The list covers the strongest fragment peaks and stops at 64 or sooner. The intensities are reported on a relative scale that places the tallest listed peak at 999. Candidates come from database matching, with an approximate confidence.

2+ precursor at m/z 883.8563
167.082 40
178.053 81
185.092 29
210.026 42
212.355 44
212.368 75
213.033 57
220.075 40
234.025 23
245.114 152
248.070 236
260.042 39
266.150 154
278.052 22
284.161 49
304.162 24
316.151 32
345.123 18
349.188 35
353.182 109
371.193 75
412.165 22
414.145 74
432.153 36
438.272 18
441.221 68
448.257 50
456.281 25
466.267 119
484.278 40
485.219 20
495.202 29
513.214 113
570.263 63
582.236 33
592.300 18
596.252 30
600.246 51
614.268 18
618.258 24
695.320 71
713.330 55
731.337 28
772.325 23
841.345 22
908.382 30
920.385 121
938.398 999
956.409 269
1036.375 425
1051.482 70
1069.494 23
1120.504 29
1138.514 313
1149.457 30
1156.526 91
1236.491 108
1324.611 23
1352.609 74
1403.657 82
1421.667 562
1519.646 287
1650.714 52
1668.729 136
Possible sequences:
1) SC[Carbamidomethyl]PSVSIPS[Phospho]SDEHRE | 90%
2) SC[Carbamidomethyl]PSVSIPSS[Phospho]DEHRE | 10%
The peaks do not settle the modification site.
Formula: C67H108N21O31PS; Mass error: +0.1 ppm; Measured neutral mass: 1765.698 Da; Order not fixed by the main ion series: S1-C2, P8-S9, S10-D11, R14-E15
Assigned peaks, assuming the first: 304.16 y2, 441.22 y3, 570.26 y4, 772.33 y6, 1036.38 y8, 1149.46 y9, 1236.49 y10, 1519.65 y13, 248.07 b2, 345.12 b3, 432.15 b4, 618.26 b6, 731.34 b7, 841.35 y7-H3PO4, 938.40 y8-H3PO4, 1051.48 y9-H3PO4, 1138.51 y10-H3PO4, 1324.61 y12-H3PO4, 1421.67 y13-H3PO4, 414.15 b4-H2O, 513.21 b5-H2O, 600.25 b6-H2O, 713.33 b7-H2O, 220.08 a2, 167.08 int(PS-H2O), 185.09 int(PS), 266.15 int(PSV-H2O), 284.16 int(PSV), 371.19 int(PSVS), 484.28 int(PSVSI)

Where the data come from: Origin (species): Homo sapiens. Recorded for this sample: strain: Sf9 insect cells (expression host); material: purified recombinant Sgk3 protein; extract: GluC digest. Digested with Glu-C. The peptides were measured on Q Exactive. These are deconvoluted peaks, so an ion of higher charge, the precursor included, can appear at its 1+ m/z.